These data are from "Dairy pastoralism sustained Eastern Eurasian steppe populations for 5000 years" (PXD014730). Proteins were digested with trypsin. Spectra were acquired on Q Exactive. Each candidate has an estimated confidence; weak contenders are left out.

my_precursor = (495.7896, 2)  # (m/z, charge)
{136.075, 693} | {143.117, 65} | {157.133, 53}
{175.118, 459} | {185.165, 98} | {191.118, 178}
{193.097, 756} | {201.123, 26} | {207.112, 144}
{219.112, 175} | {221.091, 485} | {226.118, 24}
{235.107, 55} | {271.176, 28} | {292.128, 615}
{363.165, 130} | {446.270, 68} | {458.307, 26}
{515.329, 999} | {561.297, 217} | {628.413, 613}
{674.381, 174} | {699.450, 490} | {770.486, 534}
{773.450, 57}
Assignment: GYAAIGAVLR (confidence 99%)
Calculated monoisotopic mass: 989.5658 Da | Error: -1.2 ppm | Explained intensity: 84% | Stretches of unproven order: G1-Y2, A7-L9
Explained peaks: 136.075 = imm Y; 175.118 = y(1); 193.097 = a(2); 207.112 = int. YA-CO; 221.091 = b(2); 235.107 = int. YA; 271.176 = y(2)-NH3; 292.128 = b(3); 363.165 = b(4); 458.307 = y(4); 515.329 = y(5); 628.413 = y(6); 699.450 = y(7); 770.486 = y(8)